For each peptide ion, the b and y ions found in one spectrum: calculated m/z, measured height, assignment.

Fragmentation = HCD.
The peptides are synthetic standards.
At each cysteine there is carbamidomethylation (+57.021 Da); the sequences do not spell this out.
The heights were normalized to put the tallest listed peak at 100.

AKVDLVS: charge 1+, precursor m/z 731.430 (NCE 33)
mz[200.139] = 82 (b(2)); mz[205.118] = 8 (y(2))
mz[299.208] = 55 (b(3)); mz[414.235] = 87 (b(4))
mz[527.319] = 94 (b(5)); mz[626.387] = 100 (b(6))
mz[660.393] = 8 (y(6))

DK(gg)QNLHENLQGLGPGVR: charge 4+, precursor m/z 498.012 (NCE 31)
mz[175.119] = 11 (y(1)); mz[214.634] = 37 (y(4)^2)
mz[243.145] = 15 (y(5)^2); mz[274.187] = 3 (y(2))
mz[331.209] = 29 (y(3)); mz[358.172] = 5 (b(2))
mz[425.712] = 1 (b(6)^2); mz[428.262] = 52 (y(4))
mz[445.553] = 2 (b(10)^3); mz[464.560] = 2 (b(11)^3)
mz[485.283] = 100 (y(5)); mz[490.233] = 5 (b(7)^2)
mz[521.262] = 1 (b(13)^3); mz[547.255] = 40 (b(8)^2)
mz[598.367] = 6 (y(6)); mz[603.797] = 32 (b(9)^2)
mz[655.389] = 32 (y(7)); mz[667.826] = 6 (b(10)^2)
mz[696.337] = 32 (b(11)^2); mz[713.358] = 2 (b(5))
mz[781.390] = 2 (b(13)^2); mz[850.417] = 3 (b(6))
mz[979.459] = 2 (b(7)); mz[1093.502] = 3 (b(8))
mz[1206.586] = 2 (b(9))

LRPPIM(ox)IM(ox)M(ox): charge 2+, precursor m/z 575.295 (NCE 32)
mz[166.053] = 65 (y(1)); mz[270.192] = 100 (b(2))
mz[289.195] = 2 (b(5)^2); mz[313.089] = 73 (y(2))
mz[362.712] = 52 (b(6)^2); mz[419.254] = 13 (b(7)^2)
mz[426.173] = 13 (y(3)); mz[492.772] = 10 (b(8)^2)
mz[573.208] = 6 (y(4)); mz[577.382] = 40 (b(5))
mz[724.417] = 60 (b(6)); mz[837.502] = 29 (b(7))
mz[880.398] = 38 (y(7)); mz[984.537] = 19 (b(8))

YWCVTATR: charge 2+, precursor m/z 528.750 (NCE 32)
mz[175.119] = 7 (y(1)); mz[276.167] = 2 (y(2))
mz[347.204] = 4 (y(3)); mz[350.150] = 18 (b(2))
mz[447.219] = 3 (y(7)^2); mz[448.251] = 20 (y(4))
mz[510.181] = 4 (b(3)); mz[547.320] = 27 (y(5))
mz[707.350] = 100 (y(6)); mz[893.430] = 10 (y(7))

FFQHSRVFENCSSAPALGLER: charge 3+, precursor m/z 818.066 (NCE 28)
mz[175.119] = 10 (y(1)); mz[295.144] = 10 (b(2))
mz[304.162] = 3 (y(2)); mz[378.224] = 28 (y(7)^2)
mz[402.201] = 7 (b(6)^2); mz[423.203] = 7 (b(3))
mz[451.735] = 7 (b(7)^2); mz[474.267] = 14 (y(4))
mz[525.269] = 7 (b(8)^2); mz[560.262] = 3 (b(4))
mz[580.790] = 3 (y(11)^2); mz[587.351] = 10 (y(5))
mz[589.791] = 14 (b(9)^2); mz[646.812] = 17 (b(10)^2)
mz[658.388] = 7 (y(6)); mz[726.828] = 17 (b(11)^2)
mz[755.441] = 100 (y(7)); mz[770.344] = 10 (b(12)^2)
mz[813.860] = 10 (b(13)^2); mz[826.478] = 21 (y(8))
mz[849.378] = 10 (b(14)^2); mz[902.463] = 10 (b(7))
mz[903.452] = 10 (y(16)^2); mz[913.510] = 24 (y(9))
mz[933.423] = 10 (b(16)^2); mz[946.968] = 28 (y(17)^2)
mz[1000.542] = 31 (y(10)); mz[1015.497] = 41 (y(18)^2)
mz[1049.532] = 7 (b(8)); mz[1079.526] = 24 (y(19)^2)
mz[1160.573] = 10 (y(11)); mz[1178.574] = 7 (b(9))
mz[1292.617] = 7 (b(10)); mz[1403.658] = 7 (y(13))

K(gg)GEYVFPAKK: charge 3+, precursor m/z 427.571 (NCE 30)
mz[147.113] = 5 (y(1)); mz[222.152] = 18 (y(4)^2)
mz[275.208] = 15 (y(2)); mz[295.687] = 9 (y(5)^2)
mz[300.167] = 4 (b(2)); mz[346.245] = 11 (y(3))
mz[426.753] = 1 (y(7)^2); mz[429.209] = 14 (b(3))
mz[443.298] = 100 (y(4)); mz[519.785] = 1 (y(9)^2)
mz[590.366] = 30 (y(5)); mz[592.273] = 38 (b(4))
mz[689.434] = 5 (y(6)); mz[691.341] = 41 (b(5))
mz[838.409] = 2 (b(6)); mz[852.498] = 2 (y(7))
mz[1038.562] = 2 (y(9))

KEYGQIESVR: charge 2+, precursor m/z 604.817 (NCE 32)
mz[175.119] = 10 (y(1)); mz[258.145] = 7 (b(2))
mz[361.219] = 12 (y(3)); mz[421.208] = 6 (b(3))
mz[490.262] = 14 (y(4)); mz[603.346] = 16 (y(5))
mz[606.288] = 2 (b(5)); mz[719.372] = 1 (b(6))
mz[731.405] = 7 (y(6)); mz[788.426] = 44 (y(7))
mz[848.415] = 2 (b(7)); mz[935.447] = 2 (b(8))
mz[951.489] = 100 (y(8)); mz[1080.532] = 56 (y(9))

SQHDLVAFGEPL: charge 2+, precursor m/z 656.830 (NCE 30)
mz[132.102] = 1 (y(1)); mz[229.155] = 100 (y(2))
mz[353.157] = 1 (b(3)); mz[468.184] = 6 (b(4))
mz[581.268] = 11 (b(5)); mz[680.336] = 17 (b(6))
mz[751.373] = 12 (b(7)); mz[898.442] = 8 (b(8))
mz[955.463] = 5 (b(9)); mz[1084.506] = 18 (b(10))